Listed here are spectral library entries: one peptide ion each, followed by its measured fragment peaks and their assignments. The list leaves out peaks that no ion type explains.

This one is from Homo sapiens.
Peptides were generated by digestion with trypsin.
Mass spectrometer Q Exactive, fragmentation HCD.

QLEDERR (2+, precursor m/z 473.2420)
(158.093,5) <y1-NH3>; (175.120,45) <y1>; (214.156,16) <a2>; (224.140,8) <b2-H2O>; (225.124,8) <b2-NH3>; (242.150,5) <b2>; (245.077,5) <internal ED>; (288.149,9) <y4^2>;
(314.195,6) <y2-NH3>; (331.221,11) <y2>; (353.183,4) <b3-H2O>; (354.170,7) <b3-NH3>; (409.214,11) <y6^2>; (443.235,10) <y3-NH3>; (460.263,9) <y3>; (464.237,58) <parent-H2O^2>;
(464.732,100) <parent-NH3^2>; (468.211,9) <b4-H2O>; (558.265,11) <y4-NH3>; (575.293,4) <y4>; (686.320,8) <y5-H2O>; (687.307,16) <y5-NH3>; (704.334,6) <y5>; (753.360,4) <b6-H2O>;
(771.362,6) <b6>
Certainty: 99%

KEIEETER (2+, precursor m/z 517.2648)
(129.113,1) <immonium R>; (158.093,6) <y1-NH3>; (175.120,33) <y1>; (215.141,7) <internal EI-CO>; (225.125,1) <internal EI-H2O>; (231.099,4) <internal ET>; (240.135,28) <b2-H2O>; (241.119,13) <b2-NH3>;
(243.135,9) <internal EI>; (258.146,9) <b2>; (259.093,1) <internal EE>; (287.136,3) <y2-NH3>; (304.163,4) <y2>; (353.221,5) <b3-H2O>; (354.208,1) <b3-NH3>; (371.230,5) <b3>;
(372.178,2) <internal EIE>; (388.185,3) <y3-NH3>; (405.211,16) <y3>; (508.754,16) <parent-NH3^2>; (534.256,27) <y4>; (645.288,5) <y5-H2O>; (646.277,1) <y5-NH3>; (663.298,49) <y5>;
(758.370,2) <y6-H2O>; (759.361,1) <y6-NH3>; (776.383,100) <y6>; (887.413,15) <y7-H2O>; (905.426,90) <y7>
Certainty: 99%

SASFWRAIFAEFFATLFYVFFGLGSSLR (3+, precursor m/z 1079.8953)
(136.076,8) <immonium Y>; (175.120,22) <y1>; (219.114,13) <internal FA>; (261.161,7) <internal IF>; (267.151,14) <internal FF-CO>; (283.146,9) <internal FY-CO>; (288.205,10) <y2>; (295.145,14) <internal FF>;
(302.152,33) <internal FAT-H2O>; (311.140,11) <internal FY>; (320.162,7) <internal FAT>; (348.157,26) <internal FAE>; (366.183,7) <internal FFA>; (375.237,20) <y3>; (462.270,49) <y4>; (467.231,7) <internal FFAT>;
(495.227,11) <internal FAEF>; (519.292,66) <y5>; (569.299,8) <b10^2>; (632.377,29) <y6>; (633.820,26) <b11^2>; (689.398,94) <y7>; (707.355,19) <b12^2>; (707.857,19) <b12^2 iso1>;
(735.362,11) <b6>; (780.891,15) <b13^2>; (806.399,11) <b7>; (836.467,70) <y8>; (857.927,19) <b15-H2O^2>; (858.428,22) <b15-H2O^2 iso1>; (866.929,9) <b15^2>; (891.492,9) <a8>;
(914.470,10) <b16-H2O^2>; (919.484,43) <b8>; (983.536,100) <y9>; (1066.555,25) <b9>; (1082.605,67) <y10>; (1137.594,25) <b10>; (1245.670,88) <y11>; (1266.634,70) <b11>;
(1385.707,7) <a12>; (1392.740,95) <y12>; (1413.705,42) <b12>; (1505.818,17) <y13>; (1532.769,7) <a13>; (1560.776,14) <b13>; (1606.875,15) <y14>; (1631.820,11) <b14>;
(1714.856,11) <b15-H2O>; (1732.855,6) <b15>
Certainty: 99%

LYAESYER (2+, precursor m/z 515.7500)
(136.077,77) <immonium Y>; (158.093,4) <y1-NH3>; (173.093,12) <internal AE-CO>; (175.120,30) <y1>; (201.088,14) <internal AE>; (207.114,6) <internal YA-CO>; (235.109,4) <internal YA>; (249.161,55) <a2>;
(270.109,3) <internal AES-H2O>; (277.157,15) <b2>; (287.136,4) <y2-NH3>; (288.121,4) <internal AES>; (293.114,3) <internal YE>; (304.164,3) <y2>; (348.197,2) <b3>; (450.197,3) <y3-NH3>;
(467.229,4) <y3>; (537.235,3) <y4-NH3>; (554.260,30) <y4>; (665.293,5) <y5-H2O>; (683.303,23) <y5>; (736.335,3) <y6-H2O>; (737.319,4) <y6-NH3>; (754.341,100) <y6>;
(917.405,28) <y7>
Certainty: 99%